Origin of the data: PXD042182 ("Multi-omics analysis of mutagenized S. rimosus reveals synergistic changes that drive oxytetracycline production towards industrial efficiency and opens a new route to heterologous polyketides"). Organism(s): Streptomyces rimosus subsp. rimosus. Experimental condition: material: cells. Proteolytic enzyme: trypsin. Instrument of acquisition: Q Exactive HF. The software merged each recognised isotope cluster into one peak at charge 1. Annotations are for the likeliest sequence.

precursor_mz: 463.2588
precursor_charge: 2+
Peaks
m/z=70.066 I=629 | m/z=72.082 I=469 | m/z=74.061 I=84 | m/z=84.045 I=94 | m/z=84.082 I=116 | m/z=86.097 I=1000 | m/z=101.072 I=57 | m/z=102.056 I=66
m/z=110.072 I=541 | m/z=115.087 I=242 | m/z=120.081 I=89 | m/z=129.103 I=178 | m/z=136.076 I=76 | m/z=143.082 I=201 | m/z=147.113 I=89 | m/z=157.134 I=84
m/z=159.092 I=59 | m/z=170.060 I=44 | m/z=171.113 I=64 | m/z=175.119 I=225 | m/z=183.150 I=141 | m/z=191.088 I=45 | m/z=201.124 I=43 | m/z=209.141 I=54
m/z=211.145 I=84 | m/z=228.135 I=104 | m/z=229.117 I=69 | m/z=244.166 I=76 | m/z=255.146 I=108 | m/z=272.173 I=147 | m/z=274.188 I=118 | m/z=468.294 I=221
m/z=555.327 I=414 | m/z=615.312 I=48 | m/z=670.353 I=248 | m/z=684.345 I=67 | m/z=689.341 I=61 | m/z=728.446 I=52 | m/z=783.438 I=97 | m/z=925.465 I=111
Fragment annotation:
175.119: y1 +R
272.173: y2 +P
468.294: y4 +PV
555.327: y5 +S
670.353: y6 +D
783.438: y7 +L
143.082: b2 +AA
255.146: y2-NH3
115.087: a2
201.124: int(LD-CO)
229.117: int(LD)
70.066: imm P
72.082: imm V
86.097: imm L/I
Shortlist:
1. AALDSPVPR (prob. 99%)
Chemical formula: C40H68N12O13 | Theoretical neutral mass: 924.5029 Da | Mass error: +0.2 ppm | Share of listed intensity explained: 61% | Organism: Streptomyces rimosus | Measured neutral mass: 924.503 Da